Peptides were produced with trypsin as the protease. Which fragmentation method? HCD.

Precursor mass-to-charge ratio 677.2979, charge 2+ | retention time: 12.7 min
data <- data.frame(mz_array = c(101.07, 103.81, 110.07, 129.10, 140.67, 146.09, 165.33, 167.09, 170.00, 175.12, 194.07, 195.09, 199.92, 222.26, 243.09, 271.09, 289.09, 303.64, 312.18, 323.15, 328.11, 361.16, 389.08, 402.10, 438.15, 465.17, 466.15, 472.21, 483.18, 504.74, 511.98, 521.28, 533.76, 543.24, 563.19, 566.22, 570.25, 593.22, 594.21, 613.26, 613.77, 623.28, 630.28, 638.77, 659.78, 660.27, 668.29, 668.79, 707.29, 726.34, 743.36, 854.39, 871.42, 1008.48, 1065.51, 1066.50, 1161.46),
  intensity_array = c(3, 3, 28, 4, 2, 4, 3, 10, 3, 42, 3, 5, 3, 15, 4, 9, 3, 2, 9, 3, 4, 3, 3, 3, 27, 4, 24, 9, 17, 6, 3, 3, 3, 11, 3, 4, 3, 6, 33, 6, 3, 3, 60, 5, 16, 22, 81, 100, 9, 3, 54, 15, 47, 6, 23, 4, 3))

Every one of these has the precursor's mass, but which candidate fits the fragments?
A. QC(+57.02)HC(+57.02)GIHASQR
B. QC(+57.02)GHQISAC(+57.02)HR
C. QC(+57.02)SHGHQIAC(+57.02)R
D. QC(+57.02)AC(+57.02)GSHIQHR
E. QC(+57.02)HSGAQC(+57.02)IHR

B = QC(+57.02)GHQISAC(+57.02)HR.

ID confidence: very strong
Peak identities: a1 (101.07); imm. H (110.07); internal-GH-CO (167.09); y1 (175.12); internal-GH (195.09); b2-H2O (271.09); b2 (289.09); y2 (312.18); internal-GHQ (323.15); b3-H2O (328.11); b4-H2O (465.17); b4-NH3 (466.15); y3 (472.21); b4 (483.18); y8^2 (504.74); y4 (543.24); b5-H2O (593.22); b5-NH3 (594.21); y10^2 (613.26); y5 (630.28); prec-H2O^2 (668.29); prec-NH3^2 (668.79); b6-NH3 (707.29); y6-NH3 (726.34); y6 (743.36); y7-NH3 (854.39); y7 (871.42); y8 (1008.48); y9 (1065.51); b10-H2O (1161.46)